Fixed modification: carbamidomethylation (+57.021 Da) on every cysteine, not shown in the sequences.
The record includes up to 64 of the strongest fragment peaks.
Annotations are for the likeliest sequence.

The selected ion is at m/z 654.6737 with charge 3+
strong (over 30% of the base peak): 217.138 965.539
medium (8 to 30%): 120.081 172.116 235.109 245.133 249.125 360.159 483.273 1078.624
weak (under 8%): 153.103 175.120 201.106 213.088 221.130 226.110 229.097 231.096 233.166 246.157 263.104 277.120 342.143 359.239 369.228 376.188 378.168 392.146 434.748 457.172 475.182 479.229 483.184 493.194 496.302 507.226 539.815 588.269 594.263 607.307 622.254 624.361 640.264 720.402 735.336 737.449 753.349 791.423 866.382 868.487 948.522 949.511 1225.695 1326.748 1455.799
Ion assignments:
- 175.120: y1+ +R
- 246.157: y2+ +A
- 359.239: y3+ +I
- 496.302: y4+ +H
- 624.361: y5+ +Q
- 737.449: y6+ +L
- 369.228: y6++
- 868.487: y7+ +M
- 434.748: y7++
- 965.539: y8+ +P
- 483.273: y8++
- 1078.624: y9+ +I
- 539.815: y9++
- 1225.695: y10+ +F
- 1326.748: y11+ +T
- 1455.799: y12+ +E
- 245.133: b2+ +ML
- 360.159: b3+ +D
- 507.226: b4+ +F
- 948.522: y8-NH3+
- 866.382: b7-H2O+
- 217.138: a2+
- 221.130: int(TF-CO)
- 235.109: int(DF-CO)
- 249.125: int(TF)
- 263.104: int(DF)
- 277.120: int(FE)
- 376.188: int(LDF)
- 378.168: int(FET)
- 392.146: int(DFE)
- 493.194: int(DFET)
- 607.307: int(PMLQH)
- 120.081: immonium F
Peptide: MLDFETFIPMLQHIAR [0.99]
Precursor mass error: +4.6 ppm
Explained intensity: 84%
Bond coverage: 14 of 15
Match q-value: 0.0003
Organism: Pogona vitticeps
Neutral mass: 1960.999 Da

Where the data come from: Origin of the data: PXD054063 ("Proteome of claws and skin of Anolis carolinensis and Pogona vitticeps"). The study covers Anolis carolinensis and Pogona vitticeps. Sample details: material: back skin. Digested with trypsin. The measurements used Orbitrap Exploris 480 as the mass spectrometer and HCD for fragmentation.